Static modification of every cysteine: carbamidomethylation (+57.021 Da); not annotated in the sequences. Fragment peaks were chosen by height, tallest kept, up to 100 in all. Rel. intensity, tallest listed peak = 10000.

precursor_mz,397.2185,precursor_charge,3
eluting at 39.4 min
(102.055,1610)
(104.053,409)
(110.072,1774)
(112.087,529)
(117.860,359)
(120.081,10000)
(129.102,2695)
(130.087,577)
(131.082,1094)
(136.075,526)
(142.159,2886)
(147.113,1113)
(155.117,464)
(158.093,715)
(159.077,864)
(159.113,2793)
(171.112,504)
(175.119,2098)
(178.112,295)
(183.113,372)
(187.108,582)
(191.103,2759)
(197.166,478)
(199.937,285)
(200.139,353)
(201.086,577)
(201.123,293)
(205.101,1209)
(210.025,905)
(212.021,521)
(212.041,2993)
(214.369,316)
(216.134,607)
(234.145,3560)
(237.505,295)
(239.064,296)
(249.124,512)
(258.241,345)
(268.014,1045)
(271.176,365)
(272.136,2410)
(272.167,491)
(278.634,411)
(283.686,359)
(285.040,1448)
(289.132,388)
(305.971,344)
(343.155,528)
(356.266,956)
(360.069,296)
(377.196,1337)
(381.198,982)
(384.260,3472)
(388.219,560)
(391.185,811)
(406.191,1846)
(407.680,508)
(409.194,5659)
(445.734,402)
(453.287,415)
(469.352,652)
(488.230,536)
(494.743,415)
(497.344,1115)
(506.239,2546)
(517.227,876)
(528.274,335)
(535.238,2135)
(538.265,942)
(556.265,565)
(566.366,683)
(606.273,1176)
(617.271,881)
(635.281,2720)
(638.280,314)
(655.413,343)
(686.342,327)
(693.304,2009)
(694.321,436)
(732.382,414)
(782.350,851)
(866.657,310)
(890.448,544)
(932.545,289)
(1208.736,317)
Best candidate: KAAIISAEGDSK (99%)
Modifications: none
Molecular formula: C50H88N14O19
Precursor error: -1.1 ppm
Intensity explained: 28%
Cleavages seen: 9 of 11
Taxon: Homo sapiens
Neutral mass: 1188.634 Da
Fragment matches: imm. E (102.06), y(1)-H2O+ (129.10), y(1)-NH3+ (130.09), y(1)+ (147.11), b(2)-NH3+ (183.11), b(2)+ (200.14), y(2)-H2O+ (216.13), y(2)+ (234.15), b(3)+ (271.18), b(6)-H2O++ (283.69), a(4)+ (356.27), b(4)+ (384.26), y(4)+ (406.19), a(5)+ (469.35), b(5)+ (497.34), y(5)-H2O+ (517.23), y(5)+ (535.24), b(6)-H2O+ (566.37), y(6)+ (606.27), b(7)+ (655.41), y(7)+ (693.30)

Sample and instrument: Material from Homo sapiens was analysed. Sample conditions: strain: Huh7.5; material: hepatoma cells; treatment: transfected with eYFP-ATZ; extract: GFP-Trap pull-down of eYFP-ATZ. Digestion protease: trypsin. The method of fragmentation was HCD.